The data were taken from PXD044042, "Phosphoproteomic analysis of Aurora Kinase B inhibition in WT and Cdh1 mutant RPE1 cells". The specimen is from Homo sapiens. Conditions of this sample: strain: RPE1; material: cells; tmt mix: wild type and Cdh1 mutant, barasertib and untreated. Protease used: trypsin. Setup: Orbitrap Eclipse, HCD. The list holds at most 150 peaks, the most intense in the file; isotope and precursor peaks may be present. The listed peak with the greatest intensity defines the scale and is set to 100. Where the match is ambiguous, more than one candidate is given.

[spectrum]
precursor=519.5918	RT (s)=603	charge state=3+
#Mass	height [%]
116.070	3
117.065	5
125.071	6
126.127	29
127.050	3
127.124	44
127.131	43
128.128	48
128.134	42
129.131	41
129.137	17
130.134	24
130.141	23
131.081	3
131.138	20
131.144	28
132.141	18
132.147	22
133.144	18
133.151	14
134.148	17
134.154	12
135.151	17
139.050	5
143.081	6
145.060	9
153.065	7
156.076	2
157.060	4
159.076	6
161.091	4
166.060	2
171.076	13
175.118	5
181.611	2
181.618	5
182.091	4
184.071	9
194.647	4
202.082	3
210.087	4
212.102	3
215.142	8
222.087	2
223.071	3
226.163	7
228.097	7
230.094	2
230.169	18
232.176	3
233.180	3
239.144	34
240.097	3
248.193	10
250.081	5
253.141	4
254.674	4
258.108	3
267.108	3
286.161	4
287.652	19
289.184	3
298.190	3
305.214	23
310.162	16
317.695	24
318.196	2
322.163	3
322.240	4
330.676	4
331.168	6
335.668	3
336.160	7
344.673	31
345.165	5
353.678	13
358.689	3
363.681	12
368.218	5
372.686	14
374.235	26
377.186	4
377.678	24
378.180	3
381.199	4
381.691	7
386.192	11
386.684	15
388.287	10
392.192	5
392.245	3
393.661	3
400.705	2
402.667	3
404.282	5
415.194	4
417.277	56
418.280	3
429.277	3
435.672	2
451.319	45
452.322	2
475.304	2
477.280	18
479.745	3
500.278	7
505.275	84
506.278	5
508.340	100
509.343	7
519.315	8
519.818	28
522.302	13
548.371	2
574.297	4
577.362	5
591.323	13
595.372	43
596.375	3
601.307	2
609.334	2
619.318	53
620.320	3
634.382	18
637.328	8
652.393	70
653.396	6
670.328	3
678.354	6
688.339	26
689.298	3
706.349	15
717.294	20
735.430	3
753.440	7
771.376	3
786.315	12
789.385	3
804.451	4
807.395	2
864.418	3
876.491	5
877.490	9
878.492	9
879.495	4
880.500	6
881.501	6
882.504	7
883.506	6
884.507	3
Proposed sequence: (+304.21)-S(+79.97)MNSTGSGK(+304.21) (secure, 99%)
Calculated mass: 1555.7563 Da
Precursor error: -1.7 ppm
Protein: Protein ITPRID2 (ITPRID2, P28290)
Protein positions: 153-161
Fragment ions:
mz,ion
117.07,int(GS-CO)
126.13,tag reporter
127.05,int(GS-H2O)
127.12,tag reporter
127.13,tag reporter
128.13,tag reporter
128.13,tag reporter
129.13,tag reporter
129.14,tag reporter
130.13,tag reporter
130.14,tag reporter
131.08,int(TG-CO)
131.14,tag reporter
131.14,tag reporter
132.14,tag reporter
132.15,tag reporter
133.14,tag reporter
133.15,tag reporter
134.15,tag reporter
134.15,tag reporter
135.15,tag reporter
145.06,int(GS)
159.08,int(TG)
184.07,int(NS-H2O)
202.08,int(NS)
226.16,y1²⁺
254.67,y2²⁺
289.18,y3-H2O²⁺
298.19,y3²⁺
305.21,intact tag
317.70,y4-H2O²⁺
318.20,y4-H2O²⁺ M+1
368.22,y5-H2O²⁺
451.32,y1
452.32,y1 M+1
505.28,b2-H3PO4
506.28,b2-H3PO4 M+1
508.34,y2
509.34,y2 M+1
577.36,y3-H2O
595.37,y3
596.38,y3 M+1
619.32,b3-H3PO4
620.32,b3-H3PO4 M+1
634.38,y4-H2O
652.39,y4
653.40,y4 M+1
689.30,a3
706.35,b4-H3PO4
717.29,b3
735.43,y5-H2O
753.44,y5
786.32,b4-H2O
807.40,b5-H3PO4
864.42,b6-H3PO4